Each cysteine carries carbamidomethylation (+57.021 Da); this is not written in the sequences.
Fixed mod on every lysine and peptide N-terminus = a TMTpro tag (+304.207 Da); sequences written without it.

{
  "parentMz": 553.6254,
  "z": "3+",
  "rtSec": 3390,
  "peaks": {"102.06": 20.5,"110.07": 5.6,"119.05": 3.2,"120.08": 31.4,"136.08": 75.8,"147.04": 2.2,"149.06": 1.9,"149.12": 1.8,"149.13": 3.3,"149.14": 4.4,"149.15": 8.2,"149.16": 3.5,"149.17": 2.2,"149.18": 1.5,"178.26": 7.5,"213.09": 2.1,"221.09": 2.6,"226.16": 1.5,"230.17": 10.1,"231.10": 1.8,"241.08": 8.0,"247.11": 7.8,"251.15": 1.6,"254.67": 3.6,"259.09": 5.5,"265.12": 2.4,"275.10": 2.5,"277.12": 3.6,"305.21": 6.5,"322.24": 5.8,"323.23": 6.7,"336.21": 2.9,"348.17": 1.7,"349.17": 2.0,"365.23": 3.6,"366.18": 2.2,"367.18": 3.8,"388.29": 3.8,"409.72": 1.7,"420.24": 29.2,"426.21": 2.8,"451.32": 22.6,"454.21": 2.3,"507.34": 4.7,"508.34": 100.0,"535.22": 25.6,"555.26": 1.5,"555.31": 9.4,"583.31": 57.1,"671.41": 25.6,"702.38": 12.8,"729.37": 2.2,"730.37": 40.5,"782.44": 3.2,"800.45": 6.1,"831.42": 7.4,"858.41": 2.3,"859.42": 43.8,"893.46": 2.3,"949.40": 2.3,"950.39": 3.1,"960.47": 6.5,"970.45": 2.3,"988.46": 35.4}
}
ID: DYFEEYGK
Probability correct: 0.99
Alternatives: none
PTMs: only the fixed ones | Calculated mass: 1657.8485 Da | Mass error: +3.5 ppm | Cleavages seen: 7 of 7 | From protein: Heterogeneous nuclear ribonucleoproteins A2/B1 (Hnrnpa2b1, O88569) | Location: 130-137 | Stretches of unproven order: none
Annotated peaks: E immonium at 102.06, F immonium at 120.08, Y immonium at 136.08, internal-YG at 221.09, y1++ at 226.16, internal-EE-CO at 231.10, internal-EE-H2O at 241.08, y2++ at 254.67, internal-EE at 259.09, internal-FE at 277.12, tag ion at 305.21, y3++ at 336.21, b1 at 420.24, y1 at 451.32, y2 at 508.34, a2 at 555.31, b2 at 583.31, y3 at 671.41, a3 at 702.38, b3 at 730.37, y4-H2O at 782.44, y4 at 800.45, a4 at 831.42, b4 at 859.42, a5 at 960.47, b5-H2O at 970.45, b5 at 988.46

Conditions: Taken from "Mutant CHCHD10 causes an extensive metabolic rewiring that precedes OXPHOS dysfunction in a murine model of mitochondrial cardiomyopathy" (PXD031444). Sample from Mus musculus. Sample details: material: heart. Digestion enzyme: trypsin. Fragmentation: HCD; instrument: Orbitrap Fusion Lumos.